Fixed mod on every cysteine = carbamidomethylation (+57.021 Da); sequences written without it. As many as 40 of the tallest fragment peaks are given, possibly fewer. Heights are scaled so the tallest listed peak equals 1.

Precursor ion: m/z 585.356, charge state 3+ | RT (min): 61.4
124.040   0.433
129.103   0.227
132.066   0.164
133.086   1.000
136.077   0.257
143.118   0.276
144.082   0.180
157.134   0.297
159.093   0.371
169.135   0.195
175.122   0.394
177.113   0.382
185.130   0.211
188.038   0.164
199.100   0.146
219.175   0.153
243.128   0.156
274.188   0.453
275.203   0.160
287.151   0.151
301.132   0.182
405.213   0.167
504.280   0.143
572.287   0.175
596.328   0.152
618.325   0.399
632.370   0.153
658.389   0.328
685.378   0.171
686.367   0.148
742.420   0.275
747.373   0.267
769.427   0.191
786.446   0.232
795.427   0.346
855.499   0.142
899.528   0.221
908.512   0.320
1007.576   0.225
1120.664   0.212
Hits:
#1 FK[Methyl]VPQQILQGLVDVR 0.35
#2 another sequence or form 0.65
Matched peaks:
  175.122 y1
  274.188 y2
  658.389 y6
  786.446 y7
  899.528 y8
  742.420 b6
  855.499 b7
  769.427 y7-NH3

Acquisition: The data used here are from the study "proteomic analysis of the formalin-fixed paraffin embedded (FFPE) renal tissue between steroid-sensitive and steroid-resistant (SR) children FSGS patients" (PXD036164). Origin (species): Homo sapiens. Experimental condition: material: kidney biopsy, formalin-fixed paraffin-embedded; clinical group: focal segmental glomerulosclerosis (children). The protein sample was treated with trypsin for digestion. Spectra were acquired by HCD fragmentation; the instrument was Q Exactive HF.